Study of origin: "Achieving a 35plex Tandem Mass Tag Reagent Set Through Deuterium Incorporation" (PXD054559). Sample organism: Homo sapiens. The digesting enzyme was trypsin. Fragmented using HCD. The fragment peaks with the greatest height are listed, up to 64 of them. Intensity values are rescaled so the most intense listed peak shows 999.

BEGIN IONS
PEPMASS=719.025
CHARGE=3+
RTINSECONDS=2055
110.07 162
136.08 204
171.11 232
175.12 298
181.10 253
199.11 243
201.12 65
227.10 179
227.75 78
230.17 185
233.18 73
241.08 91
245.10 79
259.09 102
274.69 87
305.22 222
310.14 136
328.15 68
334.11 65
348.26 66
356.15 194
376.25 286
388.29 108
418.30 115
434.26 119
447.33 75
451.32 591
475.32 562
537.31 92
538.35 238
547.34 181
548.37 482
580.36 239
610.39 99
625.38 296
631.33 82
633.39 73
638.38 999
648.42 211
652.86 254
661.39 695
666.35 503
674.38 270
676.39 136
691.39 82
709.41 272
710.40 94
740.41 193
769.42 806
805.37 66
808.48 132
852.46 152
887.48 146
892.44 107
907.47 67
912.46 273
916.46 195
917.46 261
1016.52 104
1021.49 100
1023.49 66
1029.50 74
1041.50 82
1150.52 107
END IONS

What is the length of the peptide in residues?
14 residues long.

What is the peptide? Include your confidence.
(tmtpro)-AVYMM(ox)PTEGDDSSK(tmtpro) 99%

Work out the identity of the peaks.
y1 at 451.32; y2 at 538.35; y3 at 625.38; y4 at 740.41; y6 at 912.46; y7 at 1041.50; b1 at 376.25; b2 at 475.32; b3 at 638.38; b4 at 769.42; b5 at 916.46; y7-H2O at 1023.49; b5-CH4SO at 852.46; a1 at 348.26; a2 at 447.33; a3 at 610.39; int PTE-H2O at 310.14; int PTE at 328.15; imm. Y at 136.08; tag ion at 305.22

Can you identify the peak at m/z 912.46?
m/z: 912.46 | Ion: y6 | Description: the last 6 residues (GDDSSK), charge 1+

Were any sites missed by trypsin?
No, none.

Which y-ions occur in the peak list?
y1, y2, y3, y4, y6 and y7.